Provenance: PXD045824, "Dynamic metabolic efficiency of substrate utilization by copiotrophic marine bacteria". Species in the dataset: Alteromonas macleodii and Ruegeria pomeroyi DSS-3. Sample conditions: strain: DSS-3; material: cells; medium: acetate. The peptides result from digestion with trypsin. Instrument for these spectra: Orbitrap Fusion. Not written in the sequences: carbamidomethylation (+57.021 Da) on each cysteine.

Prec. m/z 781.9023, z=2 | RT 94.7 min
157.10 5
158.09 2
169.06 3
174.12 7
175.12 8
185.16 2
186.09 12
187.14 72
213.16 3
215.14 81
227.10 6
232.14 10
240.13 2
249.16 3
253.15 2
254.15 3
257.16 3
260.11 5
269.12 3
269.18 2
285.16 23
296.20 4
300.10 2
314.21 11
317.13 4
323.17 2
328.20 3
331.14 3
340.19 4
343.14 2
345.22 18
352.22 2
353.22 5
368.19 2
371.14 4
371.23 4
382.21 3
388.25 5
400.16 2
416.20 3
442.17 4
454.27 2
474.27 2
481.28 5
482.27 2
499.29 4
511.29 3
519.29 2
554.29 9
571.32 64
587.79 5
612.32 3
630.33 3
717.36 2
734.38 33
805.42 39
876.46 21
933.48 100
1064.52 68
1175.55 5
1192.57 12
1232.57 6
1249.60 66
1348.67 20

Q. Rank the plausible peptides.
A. TLVGQMGAAYPELGR - 0.99

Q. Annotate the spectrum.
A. 933.48 y9, 215.14 b2, 187.14 a2, 1064.52 y10, 1249.60 y12, 571.32 y5, 805.42 y7, 734.38 y6, 285.16 internal VGQ, 876.46 y8, 1348.67 y13, 345.22 y3, 186.09 internal GQ, 1192.57 y11, 314.21 b3, 232.14 y2, 554.29 y5-NH3, 175.12 y1, 1232.57 y12-NH3, 227.10 internal PE, 481.28 b5-H2O, 353.22 b4-H2O, 157.10 internal VG, 1175.55 y11-NH3, 587.79 y11-H2O++, 260.11 internal QM, 371.23 b4, 340.19 internal PEL, 296.20 b3-H2O, 317.13 internal GQM, 612.32 b6-H2O, 630.33 b6, 213.16 internal LV, 328.20 y3-NH3, 416.20 internal VGQM, 331.14 internal MGAA, 717.36 y6-NH3, 158.09 y1-NH3, 185.16 internal LV-CO